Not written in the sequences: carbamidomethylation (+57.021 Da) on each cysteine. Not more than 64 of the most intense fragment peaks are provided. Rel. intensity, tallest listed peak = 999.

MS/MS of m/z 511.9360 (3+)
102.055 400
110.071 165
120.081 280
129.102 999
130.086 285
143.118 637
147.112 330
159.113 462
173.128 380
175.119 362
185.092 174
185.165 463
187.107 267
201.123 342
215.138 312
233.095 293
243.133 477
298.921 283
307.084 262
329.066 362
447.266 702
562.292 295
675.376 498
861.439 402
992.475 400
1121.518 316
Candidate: LSVIEMADLDGSKR - very high
PTMs: none; Precursor error: -0.4 ppm; Explained intensity: 40%; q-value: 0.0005; Protein: Pro-epidermal growth factor (Egf, P07522); Species: Rattus norvegicus
Ion assignments:
- y_1, 175.119
- y_4, 447.266
- y_5, 562.292
- y_6, 675.376
- y_8, 861.439
- y_9, 992.475
- y_10, 1121.518
- b_2, 201.123
- a_2, 173.128
- imm E, 102.055

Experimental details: This one is from Rattus norvegicus. Recorded for this sample: method: nanoLC-MS/MS, data-dependent acquisition, label-free. The protein sample was treated with trypsin for digestion.